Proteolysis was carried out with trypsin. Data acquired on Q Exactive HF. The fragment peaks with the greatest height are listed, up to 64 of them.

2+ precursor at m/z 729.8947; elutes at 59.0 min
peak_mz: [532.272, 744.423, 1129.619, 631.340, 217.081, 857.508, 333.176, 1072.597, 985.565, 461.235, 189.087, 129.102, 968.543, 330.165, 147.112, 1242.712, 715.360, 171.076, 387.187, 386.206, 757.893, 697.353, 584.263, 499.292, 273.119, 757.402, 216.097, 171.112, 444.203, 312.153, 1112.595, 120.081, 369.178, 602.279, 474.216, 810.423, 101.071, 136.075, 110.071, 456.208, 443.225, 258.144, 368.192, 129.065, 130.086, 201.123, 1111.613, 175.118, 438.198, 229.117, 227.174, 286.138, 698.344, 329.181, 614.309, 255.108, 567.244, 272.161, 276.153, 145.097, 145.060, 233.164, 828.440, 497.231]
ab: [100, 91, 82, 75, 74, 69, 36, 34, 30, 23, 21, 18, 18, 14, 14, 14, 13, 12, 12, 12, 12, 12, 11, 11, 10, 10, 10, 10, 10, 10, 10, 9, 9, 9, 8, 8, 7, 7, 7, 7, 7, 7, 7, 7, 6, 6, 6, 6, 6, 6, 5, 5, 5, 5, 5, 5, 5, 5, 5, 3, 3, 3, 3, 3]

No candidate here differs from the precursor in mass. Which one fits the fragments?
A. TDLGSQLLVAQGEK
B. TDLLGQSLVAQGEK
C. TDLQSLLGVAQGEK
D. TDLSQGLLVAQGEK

The peptide is TDLGSQLLVAQGEK (A). Ion types: b and y; matched: 19 for A, 13 for B, 11 for C and 15 for D.

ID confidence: confident
Matched peaks:
- 147.11: y1
- 276.15: y2
- 333.18: y3
- 461.24: y4
- 532.27: y5
- 631.34: y6
- 744.42: y7
- 857.51: y8
- 985.57: y9
- 1072.60: y10
- 1129.62: y11
- 1242.71: y12
- 217.08: b2
- 330.17: b3
- 387.19: b4
- 474.22: b5
- 602.28: b6
- 715.36: b7
- 828.44: b8
- 129.10: y1-18
- 130.09: y1-17
- 258.14: y2-18
- 443.23: y4-18
- 444.20: y4-17
- 614.31: y6-17
- 968.54: y9-17
- 1111.61: y11-18
- 1112.60: y11-17
- 312.15: b3-18
- 369.18: b4-18
- 456.21: b5-18
- 584.26: b6-18
- 697.35: b7-18
- 189.09: a2
- 145.06: internal-GS
- 171.11: internal-LG
- 201.12: internal-DL-28
- 216.10: internal-SQ
- 227.17: internal-LL
- 229.12: internal-DL
- 255.11: internal-GSQ-18
- 273.12: internal-GSQ
- 286.14: internal-DLG
- 329.18: internal-SQL
- 101.07: Imm-Q